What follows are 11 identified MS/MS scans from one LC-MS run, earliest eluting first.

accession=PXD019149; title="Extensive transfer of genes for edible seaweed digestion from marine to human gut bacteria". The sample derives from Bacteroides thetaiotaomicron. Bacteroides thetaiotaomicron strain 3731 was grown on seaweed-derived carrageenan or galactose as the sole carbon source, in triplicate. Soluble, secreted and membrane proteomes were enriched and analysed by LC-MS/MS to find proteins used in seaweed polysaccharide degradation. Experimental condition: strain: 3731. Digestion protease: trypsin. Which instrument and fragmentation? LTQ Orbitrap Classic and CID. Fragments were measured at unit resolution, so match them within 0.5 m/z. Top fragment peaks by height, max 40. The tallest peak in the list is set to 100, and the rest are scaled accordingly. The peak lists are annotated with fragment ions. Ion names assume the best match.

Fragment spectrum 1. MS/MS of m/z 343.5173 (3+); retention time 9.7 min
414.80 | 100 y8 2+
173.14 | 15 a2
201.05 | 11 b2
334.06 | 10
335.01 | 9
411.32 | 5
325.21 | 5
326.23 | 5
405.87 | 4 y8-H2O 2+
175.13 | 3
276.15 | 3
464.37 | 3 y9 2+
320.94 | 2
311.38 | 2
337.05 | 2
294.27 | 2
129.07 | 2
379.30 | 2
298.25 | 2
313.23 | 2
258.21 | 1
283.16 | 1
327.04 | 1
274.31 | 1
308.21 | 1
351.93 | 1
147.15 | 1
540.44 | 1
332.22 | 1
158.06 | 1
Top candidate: TVASLHEGSK
Estimated confidence: 90%

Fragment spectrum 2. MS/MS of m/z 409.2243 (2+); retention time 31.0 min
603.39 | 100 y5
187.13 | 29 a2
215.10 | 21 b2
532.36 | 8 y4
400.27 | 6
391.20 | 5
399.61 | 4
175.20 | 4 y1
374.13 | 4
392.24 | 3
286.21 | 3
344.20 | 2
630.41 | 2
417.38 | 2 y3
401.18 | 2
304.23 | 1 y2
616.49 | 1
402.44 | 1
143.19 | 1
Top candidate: TLADIER
Estimated confidence: 99%

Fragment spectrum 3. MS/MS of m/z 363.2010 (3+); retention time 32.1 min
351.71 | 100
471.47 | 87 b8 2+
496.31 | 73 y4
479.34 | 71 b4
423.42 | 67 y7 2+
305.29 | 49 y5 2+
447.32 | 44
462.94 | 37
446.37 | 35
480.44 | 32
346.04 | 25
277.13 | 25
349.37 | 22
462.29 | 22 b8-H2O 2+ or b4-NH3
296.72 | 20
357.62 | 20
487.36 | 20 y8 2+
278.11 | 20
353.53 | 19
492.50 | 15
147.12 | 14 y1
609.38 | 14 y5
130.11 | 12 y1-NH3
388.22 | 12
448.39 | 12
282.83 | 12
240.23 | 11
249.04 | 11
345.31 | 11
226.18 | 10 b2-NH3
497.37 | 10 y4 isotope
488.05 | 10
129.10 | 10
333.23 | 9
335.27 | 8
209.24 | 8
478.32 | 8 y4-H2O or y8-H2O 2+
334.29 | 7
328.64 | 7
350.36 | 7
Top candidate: NKVHIFSDK
Estimated confidence: 99%

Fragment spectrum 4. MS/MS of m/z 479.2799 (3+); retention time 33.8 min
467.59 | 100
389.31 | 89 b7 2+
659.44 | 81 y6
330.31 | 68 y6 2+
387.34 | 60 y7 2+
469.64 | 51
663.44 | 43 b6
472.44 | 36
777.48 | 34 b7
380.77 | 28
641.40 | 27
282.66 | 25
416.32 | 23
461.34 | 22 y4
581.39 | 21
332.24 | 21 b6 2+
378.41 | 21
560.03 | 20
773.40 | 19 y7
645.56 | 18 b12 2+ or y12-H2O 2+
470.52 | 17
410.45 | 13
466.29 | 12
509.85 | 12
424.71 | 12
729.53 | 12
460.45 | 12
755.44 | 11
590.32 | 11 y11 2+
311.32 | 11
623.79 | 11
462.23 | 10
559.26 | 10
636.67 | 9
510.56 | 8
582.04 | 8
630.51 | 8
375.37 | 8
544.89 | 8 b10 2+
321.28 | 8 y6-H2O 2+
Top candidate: KQPLPVNPTLSNK
Estimated confidence: 99%

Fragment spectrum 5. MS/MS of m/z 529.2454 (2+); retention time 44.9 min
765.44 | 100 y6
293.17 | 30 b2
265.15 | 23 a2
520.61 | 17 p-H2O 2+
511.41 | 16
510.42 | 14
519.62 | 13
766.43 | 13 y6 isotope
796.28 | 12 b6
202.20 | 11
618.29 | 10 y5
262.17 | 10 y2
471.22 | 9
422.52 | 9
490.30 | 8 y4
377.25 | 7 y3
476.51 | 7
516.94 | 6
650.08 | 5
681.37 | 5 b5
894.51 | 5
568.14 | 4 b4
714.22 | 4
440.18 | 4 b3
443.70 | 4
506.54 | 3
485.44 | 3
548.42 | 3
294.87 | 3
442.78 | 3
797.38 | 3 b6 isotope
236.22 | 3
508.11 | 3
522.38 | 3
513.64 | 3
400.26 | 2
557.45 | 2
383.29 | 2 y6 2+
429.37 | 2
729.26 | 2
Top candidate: YEFQIDDK
Estimated confidence: 99%

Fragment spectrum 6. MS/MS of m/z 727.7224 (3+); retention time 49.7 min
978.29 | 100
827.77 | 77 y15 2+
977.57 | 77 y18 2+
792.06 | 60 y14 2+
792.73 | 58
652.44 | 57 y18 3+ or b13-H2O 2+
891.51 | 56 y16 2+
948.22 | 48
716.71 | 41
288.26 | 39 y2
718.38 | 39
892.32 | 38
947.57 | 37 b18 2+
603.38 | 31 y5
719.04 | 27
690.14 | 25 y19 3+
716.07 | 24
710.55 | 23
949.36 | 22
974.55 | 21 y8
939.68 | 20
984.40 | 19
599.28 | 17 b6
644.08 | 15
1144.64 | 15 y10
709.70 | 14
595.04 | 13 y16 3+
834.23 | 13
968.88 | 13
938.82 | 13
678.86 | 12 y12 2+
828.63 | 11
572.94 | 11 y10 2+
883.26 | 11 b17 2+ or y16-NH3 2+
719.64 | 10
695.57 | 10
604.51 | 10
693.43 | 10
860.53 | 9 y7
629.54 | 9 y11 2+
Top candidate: NIGDKAPEVLGINEKGEEIR
Estimated confidence: 99%

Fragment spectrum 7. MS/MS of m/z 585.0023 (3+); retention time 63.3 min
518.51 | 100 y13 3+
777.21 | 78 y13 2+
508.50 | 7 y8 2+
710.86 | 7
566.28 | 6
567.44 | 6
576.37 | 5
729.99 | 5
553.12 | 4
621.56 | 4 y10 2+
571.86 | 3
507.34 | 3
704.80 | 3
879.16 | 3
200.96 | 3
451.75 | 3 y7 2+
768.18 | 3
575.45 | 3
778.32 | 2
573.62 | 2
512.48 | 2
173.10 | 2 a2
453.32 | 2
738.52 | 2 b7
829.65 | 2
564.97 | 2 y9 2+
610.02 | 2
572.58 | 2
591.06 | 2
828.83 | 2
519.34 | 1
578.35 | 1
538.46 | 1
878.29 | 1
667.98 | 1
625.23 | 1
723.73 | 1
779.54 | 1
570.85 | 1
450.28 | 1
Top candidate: SIPTLLLIPM[Oxidation]KEEPR
Estimated confidence: 90%

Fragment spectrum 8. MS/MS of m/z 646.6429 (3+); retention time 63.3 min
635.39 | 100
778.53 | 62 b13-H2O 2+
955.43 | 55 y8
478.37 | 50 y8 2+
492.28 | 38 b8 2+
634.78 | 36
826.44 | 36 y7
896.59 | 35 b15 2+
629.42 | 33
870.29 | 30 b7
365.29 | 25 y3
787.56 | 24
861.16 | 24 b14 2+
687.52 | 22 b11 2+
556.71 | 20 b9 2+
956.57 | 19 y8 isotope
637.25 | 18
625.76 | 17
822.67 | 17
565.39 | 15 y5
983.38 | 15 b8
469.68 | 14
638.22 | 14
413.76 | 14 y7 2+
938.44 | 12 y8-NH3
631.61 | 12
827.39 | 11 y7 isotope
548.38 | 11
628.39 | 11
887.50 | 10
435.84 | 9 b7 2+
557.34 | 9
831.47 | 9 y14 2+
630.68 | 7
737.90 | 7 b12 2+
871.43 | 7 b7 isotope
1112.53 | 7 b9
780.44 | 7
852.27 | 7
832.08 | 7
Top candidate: YLAFM[Oxidation]NNIENM[Oxidation]TVFAK
Estimated confidence: 90%

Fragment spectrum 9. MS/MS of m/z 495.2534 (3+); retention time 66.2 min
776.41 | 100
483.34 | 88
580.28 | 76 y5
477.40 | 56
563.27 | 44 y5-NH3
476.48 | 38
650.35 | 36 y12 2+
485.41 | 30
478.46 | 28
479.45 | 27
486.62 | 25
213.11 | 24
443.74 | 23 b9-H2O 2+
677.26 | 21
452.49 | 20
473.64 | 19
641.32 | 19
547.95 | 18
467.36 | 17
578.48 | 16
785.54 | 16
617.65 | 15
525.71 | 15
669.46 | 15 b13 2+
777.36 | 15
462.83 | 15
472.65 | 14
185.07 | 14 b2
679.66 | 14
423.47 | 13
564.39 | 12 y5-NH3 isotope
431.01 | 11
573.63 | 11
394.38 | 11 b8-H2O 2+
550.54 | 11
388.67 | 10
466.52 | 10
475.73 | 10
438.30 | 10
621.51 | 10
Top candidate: ALDAFISSVTNAM[Oxidation]K
Estimated confidence: 90%

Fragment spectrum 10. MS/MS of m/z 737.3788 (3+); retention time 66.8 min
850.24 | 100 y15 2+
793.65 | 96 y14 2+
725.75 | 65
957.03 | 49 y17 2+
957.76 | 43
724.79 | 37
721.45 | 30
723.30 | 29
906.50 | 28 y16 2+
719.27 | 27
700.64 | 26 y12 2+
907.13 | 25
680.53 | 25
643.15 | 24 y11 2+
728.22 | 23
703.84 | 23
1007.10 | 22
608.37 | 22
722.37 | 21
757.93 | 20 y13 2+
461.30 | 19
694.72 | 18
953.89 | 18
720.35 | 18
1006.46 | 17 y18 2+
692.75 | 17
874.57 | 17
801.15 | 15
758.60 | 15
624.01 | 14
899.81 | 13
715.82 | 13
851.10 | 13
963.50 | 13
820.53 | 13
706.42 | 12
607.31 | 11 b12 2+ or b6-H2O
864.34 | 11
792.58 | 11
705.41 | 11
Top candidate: TPVTLLADDGETEKTFPFTK
Estimated confidence: 90%

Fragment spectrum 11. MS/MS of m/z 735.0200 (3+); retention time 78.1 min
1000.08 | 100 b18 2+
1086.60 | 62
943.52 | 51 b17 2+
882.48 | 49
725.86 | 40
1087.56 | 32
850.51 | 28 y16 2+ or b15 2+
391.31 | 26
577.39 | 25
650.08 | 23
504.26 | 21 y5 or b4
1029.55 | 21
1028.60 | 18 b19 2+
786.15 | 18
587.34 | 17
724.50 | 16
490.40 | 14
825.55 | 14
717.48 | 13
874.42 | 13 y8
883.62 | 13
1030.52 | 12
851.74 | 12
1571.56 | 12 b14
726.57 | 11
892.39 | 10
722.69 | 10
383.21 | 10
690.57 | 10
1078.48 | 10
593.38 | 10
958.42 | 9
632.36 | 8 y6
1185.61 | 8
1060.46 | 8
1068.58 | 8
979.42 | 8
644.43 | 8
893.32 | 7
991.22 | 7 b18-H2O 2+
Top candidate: NEMENLVDEIAAEIKGEIGE
Estimated confidence: 90%